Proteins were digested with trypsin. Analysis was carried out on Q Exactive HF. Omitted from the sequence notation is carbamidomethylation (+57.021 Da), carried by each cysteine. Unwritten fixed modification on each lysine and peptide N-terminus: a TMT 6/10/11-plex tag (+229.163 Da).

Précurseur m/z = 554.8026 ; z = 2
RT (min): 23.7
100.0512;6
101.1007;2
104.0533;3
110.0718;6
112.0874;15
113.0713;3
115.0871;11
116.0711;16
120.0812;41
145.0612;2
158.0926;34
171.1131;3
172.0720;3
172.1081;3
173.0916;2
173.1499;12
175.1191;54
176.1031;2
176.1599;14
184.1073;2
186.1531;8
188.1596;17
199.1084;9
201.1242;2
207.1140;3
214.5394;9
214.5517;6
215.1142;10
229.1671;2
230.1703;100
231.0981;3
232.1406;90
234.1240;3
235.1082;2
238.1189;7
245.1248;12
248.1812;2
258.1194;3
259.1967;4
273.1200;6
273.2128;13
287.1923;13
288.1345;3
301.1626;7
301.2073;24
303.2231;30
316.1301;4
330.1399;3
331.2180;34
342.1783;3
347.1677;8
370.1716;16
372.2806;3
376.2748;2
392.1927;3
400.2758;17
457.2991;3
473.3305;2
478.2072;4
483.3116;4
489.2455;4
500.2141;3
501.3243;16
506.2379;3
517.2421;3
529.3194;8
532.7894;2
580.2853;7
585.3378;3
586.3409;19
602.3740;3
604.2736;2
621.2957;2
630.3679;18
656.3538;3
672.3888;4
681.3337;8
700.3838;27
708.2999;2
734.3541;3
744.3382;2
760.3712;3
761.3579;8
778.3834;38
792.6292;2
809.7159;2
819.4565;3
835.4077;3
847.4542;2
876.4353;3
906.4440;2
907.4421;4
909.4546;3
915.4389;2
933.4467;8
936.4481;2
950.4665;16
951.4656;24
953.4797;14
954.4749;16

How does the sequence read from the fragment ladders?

In neutral form, the 2+ precursor at m/z 554.8026 has a mass of 1107.591 Da.

From the C-terminus, the y series, with water plus one proton (19.018) as its origin:
y1 175.1191: +156.1013 = R
y? 580.2853: +405.1662 = a gap that this step does not resolve
y? 681.3337: +101.0484 = T
y? 778.3834: +97.0497 = P
Last y -> MH+ (whole peptide): 330.21 = T with the terminal +229.16

The b series goes from the N-terminus, and its starting value is a proton (1.007):
b1 331.2180: +330.2107 = T with the terminal +229.16
b3 529.3194: +198.1014 = a gap that could be P + T
b4 586.3409: +57.0215 = G
b5 700.3838: +114.0429 = N
b6 847.4542: +147.0704 = F
How far from the last b ion to MH+ minus water? 243.13 = a gap that could be R + S

Given the precursor mass, the b ion at 847.4542 and the y ion at 175.1191 break bonds that are 87.03 apart: S

Matched peptide: TPTGNFSR. Calculated mass: 1107.588 Da.

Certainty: 99%
Identified fragments:
230.1703 cleaved tag
175.1191 y1
120.0812 Imm-F
778.3834 y7
158.0926 y1-NH3
331.2180 b1
303.2231 a1
700.3838 b5
586.3409 b4
400.2758 a2
501.3243 a3
370.1716 PTGN internal
112.0874 Imm-R-NH3
245.1248 y2-NH3
529.3194 b3
761.3579 y7-NH3
681.3337 y6
580.2853 y5
273.1200 TGN internal
672.3888 a5
506.2379 y4-NH3
760.3712 y7-H2O
517.2421 PTGNF internal
392.1927 y3-NH3
819.4565 a6
847.4542 b6
604.2736 PTGNFS internal